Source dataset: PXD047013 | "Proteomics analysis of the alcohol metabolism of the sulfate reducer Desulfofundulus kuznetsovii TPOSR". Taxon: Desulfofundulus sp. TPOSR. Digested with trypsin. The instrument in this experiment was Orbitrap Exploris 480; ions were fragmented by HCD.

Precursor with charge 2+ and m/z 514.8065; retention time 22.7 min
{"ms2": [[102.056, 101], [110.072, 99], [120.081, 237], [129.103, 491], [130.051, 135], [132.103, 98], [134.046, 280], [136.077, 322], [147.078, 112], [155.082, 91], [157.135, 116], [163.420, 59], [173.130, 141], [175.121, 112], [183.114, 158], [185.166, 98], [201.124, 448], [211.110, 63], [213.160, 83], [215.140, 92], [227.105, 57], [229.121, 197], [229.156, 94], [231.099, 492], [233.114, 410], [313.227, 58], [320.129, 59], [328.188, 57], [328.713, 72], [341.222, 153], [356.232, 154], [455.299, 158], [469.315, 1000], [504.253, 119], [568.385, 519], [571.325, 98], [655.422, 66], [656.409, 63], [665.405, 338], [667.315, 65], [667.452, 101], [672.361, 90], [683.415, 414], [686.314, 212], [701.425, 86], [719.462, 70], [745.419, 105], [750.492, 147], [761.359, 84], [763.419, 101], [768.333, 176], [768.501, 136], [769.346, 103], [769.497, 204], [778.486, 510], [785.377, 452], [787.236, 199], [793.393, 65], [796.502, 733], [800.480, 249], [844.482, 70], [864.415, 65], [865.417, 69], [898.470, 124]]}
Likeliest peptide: EVVKGGLLVD
Posterior probability: 0.99
Calculated monoisotopic mass: 1027.5914 Da
Matched intensity: 36%
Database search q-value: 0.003
Precursor neutral mass: 1027.598 Da
Interpreted peaks:
- a(1), 102.056
- y(1), 134.046
- a(2), 201.124
- b(2)-18, 211.110
- b(2), 229.121
- y(2), 233.114
- b(3), 328.188
- internal GGLL, 341.222
- internal KGGL, 356.232
- a(7), 655.422
- b(7)-18, 665.405
- b(7), 683.415
- y(7), 701.425
- a(8), 768.501
- b(8)-18, 778.486
- b(8), 796.502
- y(8), 800.480